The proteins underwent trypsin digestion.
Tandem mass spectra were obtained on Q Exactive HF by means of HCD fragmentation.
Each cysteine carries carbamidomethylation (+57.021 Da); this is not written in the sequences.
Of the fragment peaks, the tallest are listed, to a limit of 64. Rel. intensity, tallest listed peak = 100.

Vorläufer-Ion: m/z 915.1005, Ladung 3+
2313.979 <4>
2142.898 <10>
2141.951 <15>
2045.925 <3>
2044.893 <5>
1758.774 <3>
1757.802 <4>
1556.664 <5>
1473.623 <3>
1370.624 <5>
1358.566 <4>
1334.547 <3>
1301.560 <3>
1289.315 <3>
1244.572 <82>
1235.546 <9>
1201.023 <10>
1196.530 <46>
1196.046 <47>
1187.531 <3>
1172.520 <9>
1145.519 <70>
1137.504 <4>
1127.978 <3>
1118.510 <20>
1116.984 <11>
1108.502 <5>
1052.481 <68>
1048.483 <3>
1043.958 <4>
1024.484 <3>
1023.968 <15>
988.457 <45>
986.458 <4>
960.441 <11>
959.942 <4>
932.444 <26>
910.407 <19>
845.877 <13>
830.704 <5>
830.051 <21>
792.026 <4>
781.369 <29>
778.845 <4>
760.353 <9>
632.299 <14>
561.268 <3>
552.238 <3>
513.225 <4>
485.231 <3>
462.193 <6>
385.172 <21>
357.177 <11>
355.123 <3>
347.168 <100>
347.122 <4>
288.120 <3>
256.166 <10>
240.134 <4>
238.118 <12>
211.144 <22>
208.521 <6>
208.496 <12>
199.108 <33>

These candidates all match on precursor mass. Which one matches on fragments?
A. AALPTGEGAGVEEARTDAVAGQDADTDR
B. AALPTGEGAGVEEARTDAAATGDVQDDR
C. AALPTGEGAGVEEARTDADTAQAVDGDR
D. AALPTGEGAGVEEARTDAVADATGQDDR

Best fit: C

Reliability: near certain
Fragment annotation: internal PT (199.108) | internal LP (211.144) | b3 (256.166) | internal TGE (288.120) | y3 (347.168) | internal AGVE (357.177) | internal PTGE (385.172) | y4 (462.193) | y5 (561.268) | y6 (632.299) | y7 (760.353) | y15++ (781.369) | y16++ (845.877) | y17++ (910.407) | y9 (932.444) | y18++ (959.942) | y19++ (988.457) | y20++ (1023.968) | y21-NH3++ (1043.958) | y21++ (1052.481) | y22-NH3++ (1108.502) | y22++ (1116.984) | y11 (1118.510) | y23++ (1145.519) | y24-NH3++ (1187.531) | y24++ (1196.046) | y25-H2O++ (1235.546) | y25++ (1244.572)